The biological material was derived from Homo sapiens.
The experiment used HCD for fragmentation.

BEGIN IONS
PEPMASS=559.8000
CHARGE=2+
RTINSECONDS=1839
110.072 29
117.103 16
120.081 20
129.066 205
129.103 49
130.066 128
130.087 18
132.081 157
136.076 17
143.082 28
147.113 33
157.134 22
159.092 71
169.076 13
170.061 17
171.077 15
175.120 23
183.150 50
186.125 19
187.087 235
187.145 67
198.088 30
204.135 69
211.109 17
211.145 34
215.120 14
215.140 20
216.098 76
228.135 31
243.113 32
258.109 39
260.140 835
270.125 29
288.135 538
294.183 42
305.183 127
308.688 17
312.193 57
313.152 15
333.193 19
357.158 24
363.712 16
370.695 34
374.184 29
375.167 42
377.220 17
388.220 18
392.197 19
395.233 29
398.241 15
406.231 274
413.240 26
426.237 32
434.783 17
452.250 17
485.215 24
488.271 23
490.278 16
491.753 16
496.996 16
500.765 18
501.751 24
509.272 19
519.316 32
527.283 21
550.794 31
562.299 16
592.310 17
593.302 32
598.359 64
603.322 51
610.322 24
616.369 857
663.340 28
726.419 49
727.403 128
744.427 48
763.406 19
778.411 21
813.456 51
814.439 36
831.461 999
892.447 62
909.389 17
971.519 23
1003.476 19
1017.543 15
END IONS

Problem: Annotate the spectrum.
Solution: 831.461 y8, 616.369 y6, 260.140 a2, 288.135 b2, 406.231 y4, 727.403 y7-NH3, 305.183 y3, 216.098 SQ internal, 159.092 imm. W, 204.135 y2, 187.145 IT-CO internal, 598.359 y6-H2O, 312.193 PIT internal, 813.456 y8-H2O, 183.150 PI-CO internal, 129.103 y1-H2O, 726.419 y7-H2O, 744.427 y7, 294.183 PIT-H2O internal, 375.167 b3, 814.439 y8-NH3, 211.145 PI internal, 147.113 y1, 519.316 y5, 426.237 SQPI internal, 550.794 prec-H2O^2, 198.088 SQ-H2O internal, 270.125 b2-H2O, 413.240 PITT internal, 357.158 b3-H2O, 485.215 b4-H2O, 215.140 IT internal, 509.272 y9^2, 186.125 y2-H2O, 130.087 y1-NH3, 388.220 y4-H2O, 500.765 y9-NH3^2, 308.688 y6^2, 363.712 y7-H2O^2, 313.152 SQP internal, 1017.543 y9

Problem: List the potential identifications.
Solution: TWSQPITTGK
Posterior probability: 99%

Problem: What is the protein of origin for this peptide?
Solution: Kelch domain-containing protein 2 (KLHDC2, Q9Y2U9), residues 204 to 213.

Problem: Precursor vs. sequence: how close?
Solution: Compared with the calculated m/z (559.7957), the error amounts to +7.7 ppm.